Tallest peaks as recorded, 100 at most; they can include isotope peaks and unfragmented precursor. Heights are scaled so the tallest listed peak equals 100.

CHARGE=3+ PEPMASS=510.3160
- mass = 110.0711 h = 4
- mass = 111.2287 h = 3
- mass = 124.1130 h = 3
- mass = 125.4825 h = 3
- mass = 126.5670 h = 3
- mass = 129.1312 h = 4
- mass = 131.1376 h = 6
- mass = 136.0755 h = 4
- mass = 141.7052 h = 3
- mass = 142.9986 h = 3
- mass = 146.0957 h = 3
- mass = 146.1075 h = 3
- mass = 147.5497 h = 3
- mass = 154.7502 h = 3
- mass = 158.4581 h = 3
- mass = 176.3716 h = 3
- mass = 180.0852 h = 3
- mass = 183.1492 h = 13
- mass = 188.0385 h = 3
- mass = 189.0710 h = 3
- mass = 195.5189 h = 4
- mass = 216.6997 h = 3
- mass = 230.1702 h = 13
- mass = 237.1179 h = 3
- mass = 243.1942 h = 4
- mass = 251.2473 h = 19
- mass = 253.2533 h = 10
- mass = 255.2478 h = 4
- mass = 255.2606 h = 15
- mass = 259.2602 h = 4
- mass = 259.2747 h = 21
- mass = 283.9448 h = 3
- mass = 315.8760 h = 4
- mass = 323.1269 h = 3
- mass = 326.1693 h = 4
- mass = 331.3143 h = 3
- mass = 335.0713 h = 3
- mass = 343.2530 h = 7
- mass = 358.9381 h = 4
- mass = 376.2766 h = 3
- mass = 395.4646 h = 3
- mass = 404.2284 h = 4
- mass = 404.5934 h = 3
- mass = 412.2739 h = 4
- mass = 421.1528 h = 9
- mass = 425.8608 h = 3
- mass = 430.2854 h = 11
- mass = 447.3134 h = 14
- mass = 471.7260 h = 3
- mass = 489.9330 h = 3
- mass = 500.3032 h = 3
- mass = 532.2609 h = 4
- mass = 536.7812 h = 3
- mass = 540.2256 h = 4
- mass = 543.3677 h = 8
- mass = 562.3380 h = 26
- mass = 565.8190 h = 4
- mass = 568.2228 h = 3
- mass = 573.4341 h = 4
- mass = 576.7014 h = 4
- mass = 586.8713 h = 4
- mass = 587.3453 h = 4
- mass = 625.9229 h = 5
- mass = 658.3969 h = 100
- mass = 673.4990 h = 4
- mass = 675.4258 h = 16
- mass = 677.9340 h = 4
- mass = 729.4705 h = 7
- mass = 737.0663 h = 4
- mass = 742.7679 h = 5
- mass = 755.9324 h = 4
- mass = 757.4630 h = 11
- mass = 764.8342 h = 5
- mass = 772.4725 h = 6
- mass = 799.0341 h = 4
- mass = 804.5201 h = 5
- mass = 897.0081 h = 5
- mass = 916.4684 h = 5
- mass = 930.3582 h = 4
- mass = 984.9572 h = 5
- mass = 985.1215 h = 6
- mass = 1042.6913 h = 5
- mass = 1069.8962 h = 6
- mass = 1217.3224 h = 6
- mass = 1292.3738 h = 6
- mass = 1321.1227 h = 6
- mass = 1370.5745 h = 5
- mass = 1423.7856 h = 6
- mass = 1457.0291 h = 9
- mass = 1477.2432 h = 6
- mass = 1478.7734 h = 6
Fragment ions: 376.2766 y1 +K(tmt); 447.3134 y2 +A; 562.3380 y3 +D; 675.4258 y4 +L; 772.4725 y5 +P; 343.2530 b1 +(tmt)-L; 430.2854 b2 +S; 543.3677 b3 +L; 658.3969 b4 +D; 757.4630 b5 +V; 412.2739 b2-H2O; 729.4705 a5; 326.1693 int. PLD; 230.1702 intact tag; 129.1312 reporter; 131.1376 reporter
Assignment: (tmt)-LSLDVPLDAK(tmt) 99%
Mods: a TMT 6/10/11-plex tag on the N-terminus and a TMT 6/10/11-plex tag on K10
Chemical formula: C64[13C]8H123N13[15N]2O20
Calculated monoisotopic mass: 1527.9278 Da
Bonds covered: 9 of 9
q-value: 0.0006
Neutral mass: 1527.926 Da
Residues whose order the peaks leave open: none

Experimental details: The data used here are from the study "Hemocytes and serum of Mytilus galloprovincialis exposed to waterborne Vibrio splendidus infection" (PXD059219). The sample material stems from Mytilus galloprovincialis. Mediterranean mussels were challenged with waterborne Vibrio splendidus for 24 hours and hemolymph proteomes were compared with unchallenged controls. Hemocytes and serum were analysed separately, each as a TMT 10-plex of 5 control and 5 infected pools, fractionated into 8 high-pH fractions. The peptides come from proteins digested with trypsin. Acquired on LTQ Orbitrap Elite.